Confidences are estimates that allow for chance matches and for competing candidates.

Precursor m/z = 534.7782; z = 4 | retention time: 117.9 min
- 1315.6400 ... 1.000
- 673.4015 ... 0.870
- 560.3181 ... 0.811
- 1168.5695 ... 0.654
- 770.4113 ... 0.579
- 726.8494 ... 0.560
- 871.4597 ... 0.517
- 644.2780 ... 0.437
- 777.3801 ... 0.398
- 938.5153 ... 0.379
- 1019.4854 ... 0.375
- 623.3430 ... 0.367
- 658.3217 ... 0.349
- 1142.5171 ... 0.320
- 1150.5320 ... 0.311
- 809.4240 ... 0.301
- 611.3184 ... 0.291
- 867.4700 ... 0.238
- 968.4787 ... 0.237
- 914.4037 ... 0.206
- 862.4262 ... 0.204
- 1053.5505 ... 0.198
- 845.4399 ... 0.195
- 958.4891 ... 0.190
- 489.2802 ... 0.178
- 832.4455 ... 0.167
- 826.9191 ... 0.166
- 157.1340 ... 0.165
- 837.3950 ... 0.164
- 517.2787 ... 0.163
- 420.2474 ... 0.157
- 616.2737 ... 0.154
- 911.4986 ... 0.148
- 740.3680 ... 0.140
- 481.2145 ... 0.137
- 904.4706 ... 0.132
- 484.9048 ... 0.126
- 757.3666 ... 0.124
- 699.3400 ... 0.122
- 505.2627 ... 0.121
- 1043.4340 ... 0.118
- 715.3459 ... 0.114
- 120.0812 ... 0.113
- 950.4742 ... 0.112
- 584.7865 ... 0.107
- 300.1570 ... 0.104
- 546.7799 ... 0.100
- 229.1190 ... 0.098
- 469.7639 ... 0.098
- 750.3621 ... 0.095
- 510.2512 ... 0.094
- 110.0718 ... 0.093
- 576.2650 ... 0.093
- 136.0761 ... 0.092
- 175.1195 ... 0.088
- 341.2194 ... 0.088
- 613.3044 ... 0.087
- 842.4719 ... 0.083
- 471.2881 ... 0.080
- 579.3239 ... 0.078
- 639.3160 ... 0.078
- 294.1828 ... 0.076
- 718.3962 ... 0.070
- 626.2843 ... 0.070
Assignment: AIVEAVTHFDDAGHLAQVSR
Posterior probability: 0.99
Other candidates: none close
Modified residues: none
Chemical formula: C93H146N28O30
Monoisotopic mass: 2135.0760 Da
Explained intensity: 49%
Backbone bonds with an ion: 13 of 19
Residues the ladder does not order: A1-E4, G13-H14, Q17-S19
Ion assignments:
m/z 175.12: y1
m/z 489.28: y4
m/z 560.32: y5
m/z 673.40: y6
m/z 867.47: y8
m/z 938.52: y9
m/z 469.76: y9^2+
m/z 1053.55: y10
m/z 1168.57: y11
m/z 584.79: y11^2+
m/z 1315.64: y12
m/z 658.32: y12^2+
m/z 726.85: y13^2+
m/z 484.90: y13^3+
m/z 777.38: y14^2+
m/z 826.92: y15^2+
m/z 862.43: y16^2+
m/z 576.27: y11-17^2+
m/z 157.13: a2
m/z 229.12: int(VE)
m/z 300.16: int(VEA)
m/z 110.07: Imm-H
m/z 120.08: Imm-F
Apparently also in the isolation window: HATGNYIIIMDADLSHHPK, charge 4, m/z 534.02; its peaks: b5 481.21, b6 644.28, y6 718.40, b7 757.37, y8 904.47, y9 1019.49, y10 1150.53

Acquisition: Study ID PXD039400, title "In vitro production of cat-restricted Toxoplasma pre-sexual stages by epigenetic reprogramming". The study covers Homo sapiens and Toxoplasma gondii RH. Sample details: strain: RH AP2XII-1 mAID / AP2XI-2 mAID; material: infected human foreskin fibroblast cells; genotype: AP2XII-1 and AP2XI-2 conditional double knockdown (auxin-inducible degron); treatment: indole-3-acetic acid (AP2 depletion); time: 48 h; medium: DMEM with 10% fetal bovine serum. Digestion enzyme: trypsin. The data come from Q Exactive HF.